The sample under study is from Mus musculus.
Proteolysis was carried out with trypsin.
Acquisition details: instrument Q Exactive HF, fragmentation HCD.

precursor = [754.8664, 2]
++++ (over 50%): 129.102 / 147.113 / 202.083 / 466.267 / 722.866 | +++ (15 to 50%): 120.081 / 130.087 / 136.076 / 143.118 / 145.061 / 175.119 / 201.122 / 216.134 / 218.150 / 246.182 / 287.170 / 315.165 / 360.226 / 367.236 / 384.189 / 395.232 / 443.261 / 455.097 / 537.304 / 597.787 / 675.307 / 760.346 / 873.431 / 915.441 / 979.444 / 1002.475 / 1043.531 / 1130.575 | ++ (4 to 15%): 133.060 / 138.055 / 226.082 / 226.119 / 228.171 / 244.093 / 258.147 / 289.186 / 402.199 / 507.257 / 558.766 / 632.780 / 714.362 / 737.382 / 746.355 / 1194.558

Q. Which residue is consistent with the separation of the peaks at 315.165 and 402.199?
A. The separation is 87.034, consistent with serine (S) at residue mass 87.032.

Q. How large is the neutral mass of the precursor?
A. A neutral mass of 1507.718 Da follows from (m/z − 1.00728) × 2.

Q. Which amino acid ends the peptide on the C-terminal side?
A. K, that is, lysine.

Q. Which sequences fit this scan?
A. SGGLSKDDIENM[+15.9949]VK
Certainty: firm, 99%

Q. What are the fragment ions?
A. 129.102 -> y1-18, 130.087 -> y1-17, 145.061 -> b2, 147.113 -> y1, 202.083 -> b3, 228.171 -> y2-18, 246.182 -> y2, 258.147 -> int(GLS), 287.170 -> a4, 315.165 -> b4, 384.189 -> b5-18, 402.199 -> b5, 443.261 -> y4-64, 507.257 -> y4, 558.766 -> b11^2+, 597.787 -> y10^2+, 722.866 -> prec-64^2+, 746.355 -> prec-17^2+, 760.346 -> b8, 873.431 -> b9, 915.441 -> y8-64, 979.444 -> y8, 1002.475 -> b10, 1043.531 -> y9-64, 1130.575 -> y10-64, 1194.558 -> y10

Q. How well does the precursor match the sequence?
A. The calculated m/z comes out at 754.8667, for an error of -0.4 ppm.

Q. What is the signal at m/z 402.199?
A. Assignment for m/z 402.199: b5, i.e. the first 5 residues (SGGLS), charge 1+.

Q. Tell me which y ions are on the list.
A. y1, y2, y4, y8 and y10.